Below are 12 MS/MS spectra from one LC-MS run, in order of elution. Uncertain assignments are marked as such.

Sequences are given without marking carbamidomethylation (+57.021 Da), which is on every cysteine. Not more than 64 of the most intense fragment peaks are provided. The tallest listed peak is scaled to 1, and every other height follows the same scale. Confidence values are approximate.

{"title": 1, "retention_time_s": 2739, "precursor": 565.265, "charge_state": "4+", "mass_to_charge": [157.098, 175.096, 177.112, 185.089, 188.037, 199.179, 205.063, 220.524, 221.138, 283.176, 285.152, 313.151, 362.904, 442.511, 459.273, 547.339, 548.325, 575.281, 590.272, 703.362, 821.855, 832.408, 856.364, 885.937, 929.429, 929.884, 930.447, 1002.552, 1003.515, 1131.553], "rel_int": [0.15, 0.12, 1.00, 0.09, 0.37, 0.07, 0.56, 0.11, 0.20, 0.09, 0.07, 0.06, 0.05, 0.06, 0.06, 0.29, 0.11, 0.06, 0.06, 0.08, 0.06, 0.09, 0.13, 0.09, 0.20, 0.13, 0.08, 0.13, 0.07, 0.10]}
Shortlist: {"GM[Oxidation]VPSGASTGEHEAVELRDGDK": "60%", "something else": "40%"}
Assigned peaks: 205.063 = b2, 703.362 = y6, 832.408 = y7, 929.429 = y18++, 1131.553 = y10

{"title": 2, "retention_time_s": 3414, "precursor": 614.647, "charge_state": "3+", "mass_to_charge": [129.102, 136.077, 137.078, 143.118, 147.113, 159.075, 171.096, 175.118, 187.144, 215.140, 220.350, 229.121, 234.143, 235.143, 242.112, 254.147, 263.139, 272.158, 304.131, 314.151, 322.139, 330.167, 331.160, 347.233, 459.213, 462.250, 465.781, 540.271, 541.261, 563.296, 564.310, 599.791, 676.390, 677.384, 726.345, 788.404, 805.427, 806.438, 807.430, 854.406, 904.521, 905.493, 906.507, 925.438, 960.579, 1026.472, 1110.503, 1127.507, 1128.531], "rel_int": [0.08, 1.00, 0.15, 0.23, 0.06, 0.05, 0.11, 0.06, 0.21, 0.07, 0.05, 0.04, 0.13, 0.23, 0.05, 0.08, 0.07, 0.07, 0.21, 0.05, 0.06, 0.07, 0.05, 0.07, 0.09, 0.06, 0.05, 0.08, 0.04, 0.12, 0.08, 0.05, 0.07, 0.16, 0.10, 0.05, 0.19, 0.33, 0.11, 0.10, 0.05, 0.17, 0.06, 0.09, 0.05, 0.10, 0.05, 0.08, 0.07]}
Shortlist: {"GITITSAATTAQWNNHR": "99%"}
Assigned peaks: 143.118 = a2, 175.118 = y1, 254.147 = b3-H2O, 272.158 = b3, 540.271 = y4, 599.791 = y10++, 726.345 = y5, 854.406 = y6, 925.438 = y7, 1026.472 = y8, 1110.503 = y9-NH3

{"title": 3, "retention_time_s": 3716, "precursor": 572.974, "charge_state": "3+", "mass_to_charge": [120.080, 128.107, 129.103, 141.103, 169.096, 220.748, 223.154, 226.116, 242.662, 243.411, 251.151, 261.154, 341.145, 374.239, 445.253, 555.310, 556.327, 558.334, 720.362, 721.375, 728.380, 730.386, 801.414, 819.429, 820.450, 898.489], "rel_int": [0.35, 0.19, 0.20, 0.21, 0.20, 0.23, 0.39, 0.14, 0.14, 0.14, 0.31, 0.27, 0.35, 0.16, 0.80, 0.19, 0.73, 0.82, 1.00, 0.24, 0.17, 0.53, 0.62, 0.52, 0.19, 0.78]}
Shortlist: {"HIGPSLDVPAGDIGVGGR": "90%"}
Assigned peaks: 141.103 = int PA-CO, 169.096 = int PA, 223.154 = a2, 251.151 = b2, 341.145 = int PAGD, 445.253 = y5, 558.334 = y6, 720.362 = b7, 730.386 = y8, 801.414 = y9, 819.429 = b8, 898.489 = y10

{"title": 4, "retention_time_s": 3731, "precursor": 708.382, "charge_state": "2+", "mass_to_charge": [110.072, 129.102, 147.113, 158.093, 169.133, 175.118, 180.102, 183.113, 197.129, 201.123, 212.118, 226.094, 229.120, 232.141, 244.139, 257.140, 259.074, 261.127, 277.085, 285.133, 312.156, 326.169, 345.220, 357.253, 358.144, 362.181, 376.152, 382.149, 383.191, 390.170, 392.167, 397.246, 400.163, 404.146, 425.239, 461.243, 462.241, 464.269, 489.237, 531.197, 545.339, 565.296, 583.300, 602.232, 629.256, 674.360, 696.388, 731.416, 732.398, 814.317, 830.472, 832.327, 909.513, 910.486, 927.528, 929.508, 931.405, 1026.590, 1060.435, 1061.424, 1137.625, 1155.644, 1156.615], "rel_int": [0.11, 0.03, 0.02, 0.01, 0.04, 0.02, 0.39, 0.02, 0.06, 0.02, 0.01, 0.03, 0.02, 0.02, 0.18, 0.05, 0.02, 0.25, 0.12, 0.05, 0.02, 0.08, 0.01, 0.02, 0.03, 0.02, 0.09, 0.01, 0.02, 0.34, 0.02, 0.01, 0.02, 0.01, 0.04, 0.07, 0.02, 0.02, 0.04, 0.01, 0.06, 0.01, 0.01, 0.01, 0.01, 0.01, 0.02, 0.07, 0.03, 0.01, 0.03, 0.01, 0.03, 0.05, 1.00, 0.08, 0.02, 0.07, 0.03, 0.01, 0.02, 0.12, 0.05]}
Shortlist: {"IM[Oxidation]EVPVGESLIGR": "99%"}
Assigned peaks: 158.093 = y1-NH3, 175.118 = y1, 183.113 = int SL-H2O, 197.129 = b2-CH4SO, 201.123 = int SL, 229.120 = int EV, 232.141 = y2, 259.074 = int M[Oxidation]E-H2O, 261.127 = b2, 277.085 = int M[Oxidation]E, 326.169 = b3-CH4SO, 345.220 = y3, 358.144 = int M[Oxidation]EV-H2O, 362.181 = a3, 376.152 = int M[Oxidation]EV, 383.191 = int PVGE, 390.170 = b3, 425.239 = b4-CH4SO, 461.243 = a4, 464.269 = y9++, 489.237 = b4, 545.339 = y5, 731.416 = y7, 830.472 = y8, 909.513 = y9-H2O, 910.486 = y9-NH3, 927.528 = y9, 1026.590 = y10, 1137.625 = y11-H2O, 1155.644 = y11
Further peaks fit a co-eluting peptide: HFDMAETVELPK [z=2] - 147.113 = y1, 285.133 = b2, 357.253 = y3, 400.163 = b3, 832.327 = b7, 931.405 = b8, 1060.435 = b9

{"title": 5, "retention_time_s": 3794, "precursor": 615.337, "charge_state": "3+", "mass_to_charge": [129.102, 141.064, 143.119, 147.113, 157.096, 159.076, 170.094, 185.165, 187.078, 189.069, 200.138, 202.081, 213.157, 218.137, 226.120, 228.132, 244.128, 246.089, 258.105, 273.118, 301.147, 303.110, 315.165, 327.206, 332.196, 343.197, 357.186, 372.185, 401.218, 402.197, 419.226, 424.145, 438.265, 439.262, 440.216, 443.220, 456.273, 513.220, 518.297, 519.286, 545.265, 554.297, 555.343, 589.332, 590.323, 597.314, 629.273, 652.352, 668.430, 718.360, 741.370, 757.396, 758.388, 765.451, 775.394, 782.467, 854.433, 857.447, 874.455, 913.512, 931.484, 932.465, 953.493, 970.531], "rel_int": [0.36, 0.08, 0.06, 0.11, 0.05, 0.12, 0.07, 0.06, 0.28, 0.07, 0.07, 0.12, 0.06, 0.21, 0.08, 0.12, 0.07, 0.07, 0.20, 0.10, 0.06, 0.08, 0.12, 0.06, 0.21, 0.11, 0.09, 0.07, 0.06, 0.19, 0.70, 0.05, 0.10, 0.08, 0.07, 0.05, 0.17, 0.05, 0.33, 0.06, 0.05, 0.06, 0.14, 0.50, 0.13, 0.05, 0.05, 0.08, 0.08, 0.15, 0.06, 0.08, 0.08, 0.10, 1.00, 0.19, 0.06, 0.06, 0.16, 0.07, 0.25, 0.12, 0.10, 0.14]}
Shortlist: {"VDKIVLNMGVGEAVSNAK": "99%"}
Assigned peaks: 129.102 = y1-H2O, 147.113 = y1, 157.096 = int GV, 185.165 = int IV-CO, 189.069 = int MG, 200.138 = y2-H2O, 202.081 = int SN, 213.157 = int IV, 228.132 = int LN, 244.128 = int DK, 246.089 = int NM, 258.105 = int GEA, 273.118 = int SNA, 301.147 = int VSN, 303.110 = int NMG, 315.165 = y3-NH3, 332.196 = y3, 343.197 = b3, 372.185 = int AVSN, 401.218 = y4-H2O, 402.197 = y4-NH3, 419.226 = y4, 438.265 = b4-H2O, 439.262 = b4-NH3, 456.273 = b4, 518.297 = y5, 555.343 = b5, 589.332 = y6, 668.430 = b6, 718.360 = y7, 757.396 = y8-H2O, 765.451 = b7-NH3, 775.394 = y8, 782.467 = b7, 857.447 = y9-NH3, 874.455 = y9, 913.512 = b8, 931.484 = y10, 970.531 = b9

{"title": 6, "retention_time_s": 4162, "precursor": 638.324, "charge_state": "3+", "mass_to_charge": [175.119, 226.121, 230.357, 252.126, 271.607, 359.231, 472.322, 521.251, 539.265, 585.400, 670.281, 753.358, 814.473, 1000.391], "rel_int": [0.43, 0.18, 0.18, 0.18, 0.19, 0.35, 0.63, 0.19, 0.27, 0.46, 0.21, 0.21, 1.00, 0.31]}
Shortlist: {"AGHTTAMTGDGVNDILALR": "90%"}
Assigned peaks: 175.119 = y1, 472.322 = y4, 521.251 = b6-H2O, 539.265 = b6, 585.400 = y5, 814.473 = y7

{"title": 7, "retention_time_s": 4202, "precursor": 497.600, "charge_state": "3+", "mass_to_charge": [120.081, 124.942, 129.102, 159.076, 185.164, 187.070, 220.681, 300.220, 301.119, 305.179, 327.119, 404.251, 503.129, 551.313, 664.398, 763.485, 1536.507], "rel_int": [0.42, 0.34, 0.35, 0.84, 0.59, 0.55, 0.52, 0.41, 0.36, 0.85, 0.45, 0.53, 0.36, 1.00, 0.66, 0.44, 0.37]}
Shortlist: {"DAAANDAVVLFVGTK": "90%"}
Assigned peaks: 120.081 = immonium F, 129.102 = y1-H2O, 159.076 = a2, 187.070 = b2, 305.179 = y3, 404.251 = y4, 551.313 = y5, 664.398 = y6

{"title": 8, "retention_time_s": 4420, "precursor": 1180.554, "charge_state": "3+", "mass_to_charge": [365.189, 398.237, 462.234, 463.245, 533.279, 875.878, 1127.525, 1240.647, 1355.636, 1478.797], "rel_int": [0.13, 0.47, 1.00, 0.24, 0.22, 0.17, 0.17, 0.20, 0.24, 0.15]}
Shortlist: {"TVVFNTNHDVLDGTETVISGASCTTNCLAPM[Oxidation]AK": "60%", "something else": "40%"}
Assigned peaks: 365.189 = y3, 462.234 = y4, 533.279 = y5, 1240.647 = b11, 1355.636 = b12

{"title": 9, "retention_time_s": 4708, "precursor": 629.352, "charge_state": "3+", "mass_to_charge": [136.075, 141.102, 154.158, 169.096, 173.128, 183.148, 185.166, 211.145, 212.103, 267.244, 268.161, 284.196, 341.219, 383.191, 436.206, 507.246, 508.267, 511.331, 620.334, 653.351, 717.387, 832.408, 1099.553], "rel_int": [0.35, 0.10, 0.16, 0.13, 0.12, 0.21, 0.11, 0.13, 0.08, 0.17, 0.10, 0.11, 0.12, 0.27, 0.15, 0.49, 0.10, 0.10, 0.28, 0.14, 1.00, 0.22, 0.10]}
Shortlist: {"LVQLGIYPAVDPLASSSR": "90%"}
Assigned peaks: 136.075 = immonium Y, 141.102 = int PA-CO, 169.096 = int PA, 185.166 = a2, 268.161 = int PAV, 284.196 = int LGI, 341.219 = b3, 383.191 = int PAVD, 436.206 = y4, 507.246 = y5, 511.331 = b5, 620.334 = y6, 717.387 = y7, 832.408 = y8, 1099.553 = y11

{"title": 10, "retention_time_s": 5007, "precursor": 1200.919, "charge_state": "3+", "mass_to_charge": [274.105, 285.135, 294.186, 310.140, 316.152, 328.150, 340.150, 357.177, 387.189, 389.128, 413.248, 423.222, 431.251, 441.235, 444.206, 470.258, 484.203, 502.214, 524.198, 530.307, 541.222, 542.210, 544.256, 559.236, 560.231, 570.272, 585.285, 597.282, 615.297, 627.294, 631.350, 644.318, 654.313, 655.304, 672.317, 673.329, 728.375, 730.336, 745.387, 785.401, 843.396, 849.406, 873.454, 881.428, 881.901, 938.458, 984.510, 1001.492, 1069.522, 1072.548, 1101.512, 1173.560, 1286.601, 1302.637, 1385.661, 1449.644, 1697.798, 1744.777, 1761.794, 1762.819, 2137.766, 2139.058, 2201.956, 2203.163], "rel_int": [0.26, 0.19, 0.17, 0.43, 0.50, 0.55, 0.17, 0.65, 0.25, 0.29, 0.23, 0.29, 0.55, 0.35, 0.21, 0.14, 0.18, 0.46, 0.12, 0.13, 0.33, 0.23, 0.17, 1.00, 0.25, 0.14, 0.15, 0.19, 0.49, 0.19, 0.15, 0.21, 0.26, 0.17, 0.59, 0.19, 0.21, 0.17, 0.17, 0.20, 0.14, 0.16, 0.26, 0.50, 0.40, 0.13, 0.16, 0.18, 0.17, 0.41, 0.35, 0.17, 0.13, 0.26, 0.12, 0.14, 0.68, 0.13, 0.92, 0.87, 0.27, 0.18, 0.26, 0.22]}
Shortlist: {"SDIQDILDSGEIIPETLPSQM[Oxidation]TEAQQNTVHFK": "90%"}
Assigned peaks: 274.105 = int SGE, 294.186 = y2, 310.140 = int PET-H2O, 316.152 = b3, 328.150 = int PET, 357.177 = int DIQ, 387.189 = int SGEI, 389.128 = int DSGE, 441.235 = int IPET, 444.206 = b4, 470.258 = int IQDI, 530.307 = y4, 541.222 = b5-H2O, 542.210 = b5-NH3, 559.236 = b5, 631.350 = y5, 644.318 = a6, 654.313 = b6-H2O, 655.304 = b6-NH3, 672.317 = b6, 728.375 = y6-NH3, 745.387 = y6, 785.401 = b7, 849.406 = y15-CH4SO++, 873.454 = y7, 881.428 = y15++, 1069.522 = y19-CH4SO++, 1072.548 = y9, 1101.512 = y19++, 1286.601 = b12, 1302.637 = y11, 1744.777 = y15-NH3, 1761.794 = y15

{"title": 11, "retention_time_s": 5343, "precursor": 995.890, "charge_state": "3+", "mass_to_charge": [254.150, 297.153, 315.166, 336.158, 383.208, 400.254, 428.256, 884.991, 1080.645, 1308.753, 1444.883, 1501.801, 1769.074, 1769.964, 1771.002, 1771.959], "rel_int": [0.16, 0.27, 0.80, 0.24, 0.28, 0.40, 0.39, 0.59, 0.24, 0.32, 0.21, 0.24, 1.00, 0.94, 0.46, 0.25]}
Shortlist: {"LSNLIEVTAYIPGIGHNLQEHSVVLLR": "60%", "something else": "40%"}
Assigned peaks: 297.153 = b3-H2O, 315.166 = b3, 336.158 = int TAY, 400.254 = a4, 428.256 = b4, 884.991 = y16++, 1501.801 = y13

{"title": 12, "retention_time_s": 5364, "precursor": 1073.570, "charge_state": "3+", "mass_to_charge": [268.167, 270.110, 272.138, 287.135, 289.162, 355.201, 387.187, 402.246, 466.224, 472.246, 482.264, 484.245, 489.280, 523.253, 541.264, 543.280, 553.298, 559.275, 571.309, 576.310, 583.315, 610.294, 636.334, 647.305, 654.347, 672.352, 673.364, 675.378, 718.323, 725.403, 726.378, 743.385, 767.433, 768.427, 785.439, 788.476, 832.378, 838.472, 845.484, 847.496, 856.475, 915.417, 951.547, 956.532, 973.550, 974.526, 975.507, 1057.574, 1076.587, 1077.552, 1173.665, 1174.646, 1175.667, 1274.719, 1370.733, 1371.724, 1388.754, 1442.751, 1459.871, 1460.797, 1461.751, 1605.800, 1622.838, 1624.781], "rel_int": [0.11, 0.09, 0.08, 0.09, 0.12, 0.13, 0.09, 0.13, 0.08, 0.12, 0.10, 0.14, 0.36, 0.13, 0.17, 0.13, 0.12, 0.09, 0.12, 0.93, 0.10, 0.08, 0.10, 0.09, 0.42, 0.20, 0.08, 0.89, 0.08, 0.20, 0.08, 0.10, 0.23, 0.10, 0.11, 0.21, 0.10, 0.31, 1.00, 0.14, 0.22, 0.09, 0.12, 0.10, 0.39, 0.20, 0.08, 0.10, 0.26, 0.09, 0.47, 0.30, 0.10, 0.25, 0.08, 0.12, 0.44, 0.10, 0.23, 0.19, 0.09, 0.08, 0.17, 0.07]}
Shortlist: {"LTVGETAIAIGSPLGSEYANTVTQGIVSSLNR": "45%", "LTVGETAIAIGSPLGSEYANTVTQGIVSSINR": "45%"}
I/L variants: identical fragment masses.
Assigned peaks for the leading candidate: 268.167 = int PLG, 272.138 = y2-NH3, 287.135 = int ANT, 289.162 = y2, 355.201 = int IGSP, 387.187 = int TVGE, 402.246 = y3, 472.246 = y4-NH3, 482.264 = b5-H2O, 489.280 = y4, 559.275 = y5-NH3, 576.310 = y5, 583.315 = b6-H2O, 647.305 = int PLGSEY, 654.347 = b7-H2O, 672.352 = b7, 675.378 = y6, 767.433 = b8-H2O, 785.439 = b8, 788.476 = y7, 838.472 = b9-H2O, 845.484 = y8, 856.475 = b9, 951.547 = b10-H2O, 956.532 = y9-NH3, 973.550 = y9, 1057.574 = y10-NH3, 1173.665 = y11, 1274.719 = y12, 1370.733 = y13-H2O, 1371.724 = y13-NH3, 1388.754 = y13, 1442.751 = y14-NH3, 1605.800 = y15-NH3, 1622.838 = y15

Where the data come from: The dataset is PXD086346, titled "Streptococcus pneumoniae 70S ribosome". Source organism: Streptococcus pneumoniae TIGR4. The sample: strain: TIGR4; material: purified 70S ribosome; genotype: wild type; extract: in-gel trypsin digest, three gel slices. Digested with trypsin. Spectra were acquired on Q Exactive HF.